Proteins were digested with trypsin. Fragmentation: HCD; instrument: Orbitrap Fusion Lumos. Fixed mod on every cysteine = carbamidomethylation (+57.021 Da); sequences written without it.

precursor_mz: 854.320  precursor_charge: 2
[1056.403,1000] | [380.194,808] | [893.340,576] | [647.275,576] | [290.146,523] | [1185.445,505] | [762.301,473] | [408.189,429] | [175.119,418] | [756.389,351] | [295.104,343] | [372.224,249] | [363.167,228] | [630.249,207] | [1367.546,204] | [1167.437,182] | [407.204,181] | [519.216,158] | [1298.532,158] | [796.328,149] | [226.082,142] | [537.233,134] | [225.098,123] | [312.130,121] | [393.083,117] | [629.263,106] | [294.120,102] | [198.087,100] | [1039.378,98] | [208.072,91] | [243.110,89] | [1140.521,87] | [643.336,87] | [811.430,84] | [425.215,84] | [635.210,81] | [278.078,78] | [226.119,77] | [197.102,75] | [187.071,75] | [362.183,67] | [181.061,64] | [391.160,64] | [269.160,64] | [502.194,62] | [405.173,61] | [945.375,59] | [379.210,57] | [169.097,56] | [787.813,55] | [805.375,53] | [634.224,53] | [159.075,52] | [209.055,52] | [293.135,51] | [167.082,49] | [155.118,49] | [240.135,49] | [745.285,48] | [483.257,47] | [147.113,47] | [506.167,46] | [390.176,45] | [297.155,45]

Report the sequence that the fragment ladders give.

From precursor m/z 854.320 and charge 2+, the neutral mass comes to 1706.625 Da.

y ladder (C-terminus first), start = water + proton (19.018):
y1 175.119: +156.101 = R
y2 290.146: +115.027 = D
y3 405.173: +115.027 = D
y4 519.216: +114.043 = N
y5 647.275: +128.059 = Q
y6 762.301: +115.026 = D
y7 893.340: +131.039 = M
y8 1056.403: +163.063 = Y
y9 1185.445: +129.042 = E
y10 1298.532: +113.087 = L/I
Between the last y ion and the whole peptide (MH+): 409.10 = a gap of unknown composition

Sequence with mass gaps: <gap 409.10>LEYMDQNDDR. L = Leu or Ile.

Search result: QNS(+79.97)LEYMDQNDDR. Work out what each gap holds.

Gap 409.10 -> QNS(+79.97) (409.100)
Whole peptide: calculated 1706.624 Da, measured 1706.625.

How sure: almost certain
Peak annotations: 1056.403 is y8; 893.340 is y7; 647.275 is y5; 290.146 is y2; 1185.445 is y9; 762.301 is y6; 175.119 is y1; 630.249 is y5-NH3; 1367.546 is y11-H3PO4; 1167.437 is y9-H2O; 519.216 is y4; 1298.532 is y10; 226.082 is b2-NH3; 225.098 is b2-H2O; 312.130 is b3-H3PO4; 393.083 is b3-NH3; 629.263 is y5-H2O; 1039.378 is y8-NH3; 243.110 is b2; 425.215 is b4-H3PO4; 635.210 is b5-NH3; 502.194 is y4-NH3; 405.173 is y3; 634.224 is b5-H2O; 506.167 is b4-NH3